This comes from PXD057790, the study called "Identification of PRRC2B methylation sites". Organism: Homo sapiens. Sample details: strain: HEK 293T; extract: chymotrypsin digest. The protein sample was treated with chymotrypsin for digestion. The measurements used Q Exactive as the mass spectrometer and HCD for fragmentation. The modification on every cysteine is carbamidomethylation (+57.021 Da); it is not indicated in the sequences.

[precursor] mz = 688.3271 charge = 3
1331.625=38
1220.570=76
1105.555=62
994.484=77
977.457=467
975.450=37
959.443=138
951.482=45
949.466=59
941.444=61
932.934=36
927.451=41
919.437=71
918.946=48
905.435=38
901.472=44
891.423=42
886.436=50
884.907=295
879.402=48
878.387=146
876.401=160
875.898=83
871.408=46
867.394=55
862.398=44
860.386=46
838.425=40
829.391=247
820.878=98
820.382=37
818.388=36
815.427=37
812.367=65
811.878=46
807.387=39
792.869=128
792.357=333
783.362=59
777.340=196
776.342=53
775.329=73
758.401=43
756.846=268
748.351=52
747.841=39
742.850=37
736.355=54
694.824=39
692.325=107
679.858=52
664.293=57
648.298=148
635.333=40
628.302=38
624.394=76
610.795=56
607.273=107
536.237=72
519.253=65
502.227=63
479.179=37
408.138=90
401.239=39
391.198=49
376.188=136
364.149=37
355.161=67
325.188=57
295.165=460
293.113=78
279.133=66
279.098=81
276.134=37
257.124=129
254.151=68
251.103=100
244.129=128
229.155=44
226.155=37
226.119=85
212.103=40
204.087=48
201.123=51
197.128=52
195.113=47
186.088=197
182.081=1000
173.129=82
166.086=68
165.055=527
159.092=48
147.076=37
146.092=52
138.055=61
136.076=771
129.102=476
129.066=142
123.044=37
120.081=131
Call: KDFQEETVKDYEAGQLY
Confidence: 0.99
Modified residues: none | Formula: C92H135N21O33 | Monoisotopic mass: 2061.9531 Da | Bonds covered: 15 of 16 | Order taken from the database: K1-D2
Labelled peaks: 182.08 (y1); 295.17 (y2); 244.13 (b2); 391.20 (b3); 519.25 (b4); 648.30 (b5); 777.34 (b6); 878.39 (b7); 977.46 (b8); 1105.56 (b9); 1220.57 (b10); 610.80 (b10²⁺); 692.33 (b11²⁺); 756.85 (b12²⁺); 792.36 (b13²⁺); 820.88 (b14²⁺); 884.91 (b15²⁺); 941.44 (b16²⁺); 226.12 (b2-H2O); 502.23 (b4-NH3); 860.39 (b7-H2O); 959.44 (b8-H2O); 747.84 (b12-H2O²⁺); 783.36 (b13-H2O²⁺); 811.88 (b14-H2O²⁺); 812.37 (b14-NH3²⁺); 875.90 (b15-H2O²⁺); 876.40 (b15-NH3²⁺); 932.93 (b16-NH3²⁺); 949.47 (a8); 129.07 (AG internal); 173.13 (TV-CO internal); 186.09 (GQ internal); 201.12 (TV internal); 251.10 (DY-CO internal); 257.12 (AGQ internal); 276.13 (FQ internal); 279.10 (DY internal); 293.11 (YE internal); 364.15 (YEA internal); 408.14 (DYE internal); 479.18 (DYEA internal); 536.24 (KDYE internal); 120.08 (Imm-F); 136.08 (Imm-Y)